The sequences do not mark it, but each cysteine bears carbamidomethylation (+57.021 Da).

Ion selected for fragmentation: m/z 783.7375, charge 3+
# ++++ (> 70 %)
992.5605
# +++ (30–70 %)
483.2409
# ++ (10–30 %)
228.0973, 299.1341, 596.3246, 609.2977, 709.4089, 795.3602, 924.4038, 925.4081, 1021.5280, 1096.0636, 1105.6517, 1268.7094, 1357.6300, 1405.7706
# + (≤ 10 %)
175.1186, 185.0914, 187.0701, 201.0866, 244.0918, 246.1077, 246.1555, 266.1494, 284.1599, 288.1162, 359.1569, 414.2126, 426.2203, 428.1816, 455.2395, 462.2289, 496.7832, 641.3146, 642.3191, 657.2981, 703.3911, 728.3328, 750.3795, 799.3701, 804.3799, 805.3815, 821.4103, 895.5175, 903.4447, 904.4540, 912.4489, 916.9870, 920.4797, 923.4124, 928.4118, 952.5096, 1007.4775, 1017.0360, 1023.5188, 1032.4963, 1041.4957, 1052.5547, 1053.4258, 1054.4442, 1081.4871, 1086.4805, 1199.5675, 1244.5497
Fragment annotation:
y1 175.1186
y4 426.2203
y5 483.2409
y6 596.3246
y7 709.4089
y9 895.5175
y10 992.5605
y10++ 496.7832
y11 1105.6517
y12 1268.7094
y13 1405.7706
y13++ 703.3911
y17++ 916.9870
y18++ 952.5096
y19++ 1017.0360
y20++ 1052.5547
y21++ 1096.0636
b3 246.1077
b11 1081.4871
b12 1244.5497
b13 1357.6300
b3-H2O 228.0973
b4-H2O 299.1341
PS internal 185.0914
AE internal 201.0866
NE internal 244.0918
PSV-H2O internal 266.1494
PSV internal 284.1599
SAE internal 288.1162
ASAE internal 359.1569
IHY internal 414.2126
Peptide call: SASAEAANEIHYIPSVLIGGHGR - very high
Modified residues: none
Theoretical neutral mass: 2348.1873 Da
Error: +1.4 ppm
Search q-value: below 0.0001
From protein: Astrotactin-1 (Astn1, Q61137)
Location: 192-214
Taxon: Mus musculus
Stretches of unproven order: S1-A2, A7-I10, S15-V16, G20-G22
Further peaks fit a co-eluting peptide: AFVHWYVGEGM(ox)EEGEFSEAR, charge 3, m/z 782.68; its peaks: y2 246.1555, b4 455.2395, y4 462.2289, y5 609.2977, b5 641.3146, y7 795.3602, b6 804.3799, b7 903.4447, y8 924.4038

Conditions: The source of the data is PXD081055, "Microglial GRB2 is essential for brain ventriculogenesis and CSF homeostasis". The sample under study is from Mus musculus. Experimental condition: material: whole brain; genotype: microglia-specific Grb2 knockout (Cx3cr1-Cre Grb2 fl/fl); health: hydrocephalus. enzyme=trypsin. Recorded with HCD fragmentation (instrument: Q Exactive Plus).